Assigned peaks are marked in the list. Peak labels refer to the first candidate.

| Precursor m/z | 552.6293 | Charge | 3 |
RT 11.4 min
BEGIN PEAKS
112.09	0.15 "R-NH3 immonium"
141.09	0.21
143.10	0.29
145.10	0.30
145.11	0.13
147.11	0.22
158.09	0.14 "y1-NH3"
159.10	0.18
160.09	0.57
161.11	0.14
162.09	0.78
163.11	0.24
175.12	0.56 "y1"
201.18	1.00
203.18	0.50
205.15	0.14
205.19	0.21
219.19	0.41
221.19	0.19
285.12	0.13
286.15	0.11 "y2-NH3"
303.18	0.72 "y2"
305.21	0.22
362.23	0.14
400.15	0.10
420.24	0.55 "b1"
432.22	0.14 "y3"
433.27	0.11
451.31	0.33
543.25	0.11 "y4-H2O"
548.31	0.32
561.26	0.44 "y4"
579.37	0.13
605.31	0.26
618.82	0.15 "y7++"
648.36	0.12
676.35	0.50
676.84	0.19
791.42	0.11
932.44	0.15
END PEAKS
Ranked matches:
- [iTRAQ8plex]-DK[iTRAQ8plex]QDEEQR, firm, 99%
Molecular formula: C54[13C]14H114N20[15N]2O25; Calculated monoisotopic mass: 1654.8736 Da; Error: -4.5 ppm; Intensity explained: 27%; Bonds covered: 5 of 7; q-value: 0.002; Source protein: Calreticulin (CALR, P27797); Organism: Homo sapiens

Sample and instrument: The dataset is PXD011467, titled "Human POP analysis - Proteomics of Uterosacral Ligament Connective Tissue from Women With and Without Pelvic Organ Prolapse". Sample: Homo sapiens. Conditions of this sample: material: uterosacral ligament connective tissue. The protein sample was treated with trypsin for digestion. Mass spectrometer: Q Exactive.